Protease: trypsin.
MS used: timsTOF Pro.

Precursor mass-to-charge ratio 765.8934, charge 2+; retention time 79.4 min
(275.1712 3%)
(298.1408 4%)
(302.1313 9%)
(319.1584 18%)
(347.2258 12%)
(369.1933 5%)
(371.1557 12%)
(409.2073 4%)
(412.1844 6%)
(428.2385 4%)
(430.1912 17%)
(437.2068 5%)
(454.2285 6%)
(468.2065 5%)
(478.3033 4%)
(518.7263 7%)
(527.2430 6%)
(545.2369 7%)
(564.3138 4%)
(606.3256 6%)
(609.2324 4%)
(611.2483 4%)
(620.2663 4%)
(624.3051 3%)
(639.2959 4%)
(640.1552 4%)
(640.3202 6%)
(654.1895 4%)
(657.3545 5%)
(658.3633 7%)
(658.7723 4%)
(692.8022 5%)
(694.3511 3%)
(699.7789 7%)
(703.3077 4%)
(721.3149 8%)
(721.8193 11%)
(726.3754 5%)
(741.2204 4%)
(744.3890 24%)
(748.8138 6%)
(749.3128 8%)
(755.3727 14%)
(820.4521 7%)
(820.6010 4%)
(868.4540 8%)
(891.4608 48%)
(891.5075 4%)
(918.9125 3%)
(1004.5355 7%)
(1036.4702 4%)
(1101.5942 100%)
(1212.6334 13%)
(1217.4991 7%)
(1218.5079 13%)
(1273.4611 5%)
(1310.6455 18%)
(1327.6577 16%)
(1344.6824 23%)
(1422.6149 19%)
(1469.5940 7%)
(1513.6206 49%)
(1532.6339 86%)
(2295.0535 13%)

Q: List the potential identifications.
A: SVDQPIFSFYLSK [0.99]

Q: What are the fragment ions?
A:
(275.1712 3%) [?]
(298.1408 4%) [?]
(302.1313 9%) [b3]
(319.1584 18%) [?]
(347.2258 12%) [y3]
(369.1933 5%) [?]
(371.1557 12%) [?]
(409.2073 4%) [?]
(412.1844 6%) [b4-H2O]
(428.2385 4%) [?]
(430.1912 17%) [b4]
(437.2068 5%) [?]
(454.2285 6%) [int. DQPI]
(468.2065 5%) [?]
(478.3033 4%) [?]
(518.7263 7%) [?]
(527.2430 6%) [b5]
(545.2369 7%) [int. FSFY]
(564.3138 4%) [?]
(606.3256 6%) [y10-H2O^2]
(609.2324 4%) [?]
(611.2483 4%) [?]
(620.2663 4%) [?]
(624.3051 3%) [?]
(639.2959 4%) [?]
(640.1552 4%) [?]
(640.3202 6%) [b6]
(654.1895 4%) [?]
(657.3545 5%) [y5]
(658.3633 7%) [?]
(658.7723 4%) [?]
(692.8022 5%) [?]
(694.3511 3%) [?]
(699.7789 7%) [?]
(703.3077 4%) [?]
(721.3149 8%) [?]
(721.8193 11%) [?]
(726.3754 5%) [y6-H2O]
(741.2204 4%) [?]
(744.3890 24%) [y6]
(748.8138 6%) [?]
(749.3128 8%) [?]
(755.3727 14%) [int. PIFSFY]
(820.4521 7%) [?]
(820.6010 4%) [?]
(868.4540 8%) [?]
(891.4608 48%) [y7]
(891.5075 4%) [?]
(918.9125 3%) [?]
(1004.5355 7%) [y8]
(1036.4702 4%) [?]
(1101.5942 100%) [y9]
(1212.6334 13%) [y10-NH3]
(1217.4991 7%) [?]
(1218.5079 13%) [?]
(1273.4611 5%) [?]
(1310.6455 18%) [?]
(1327.6577 16%) [y11-NH3]
(1344.6824 23%) [y11]
(1422.6149 19%) [?]
(1469.5940 7%) [?]
(1513.6206 49%) [?]
(1532.6339 86%) [?]
(2295.0535 13%) [?]